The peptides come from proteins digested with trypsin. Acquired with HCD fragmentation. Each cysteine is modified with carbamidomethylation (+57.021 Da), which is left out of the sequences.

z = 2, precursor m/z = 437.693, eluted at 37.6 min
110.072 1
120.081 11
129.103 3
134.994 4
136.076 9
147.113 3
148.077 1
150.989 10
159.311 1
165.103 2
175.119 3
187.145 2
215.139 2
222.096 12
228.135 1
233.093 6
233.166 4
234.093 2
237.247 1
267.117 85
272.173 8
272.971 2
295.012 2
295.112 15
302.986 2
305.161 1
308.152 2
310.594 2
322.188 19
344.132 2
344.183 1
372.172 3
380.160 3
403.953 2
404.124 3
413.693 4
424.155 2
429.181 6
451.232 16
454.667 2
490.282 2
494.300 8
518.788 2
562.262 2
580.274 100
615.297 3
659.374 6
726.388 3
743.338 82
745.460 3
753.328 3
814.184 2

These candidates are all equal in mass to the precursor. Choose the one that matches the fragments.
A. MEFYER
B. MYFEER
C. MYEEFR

MYEEFR, listed as C.

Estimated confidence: 0.98
Labelled peaks: 580.27 is y4; 267.12 is a2; 743.34 is y5; 322.19 is y2; 451.23 is y3; 295.11 is b2; 120.08 is Imm-F; 136.08 is Imm-Y; 429.18 is prec-NH3++; 175.12 is y1; 372.17 is y5++; 562.26 is y4-H2O; 424.16 is b3; 305.16 is y2-NH3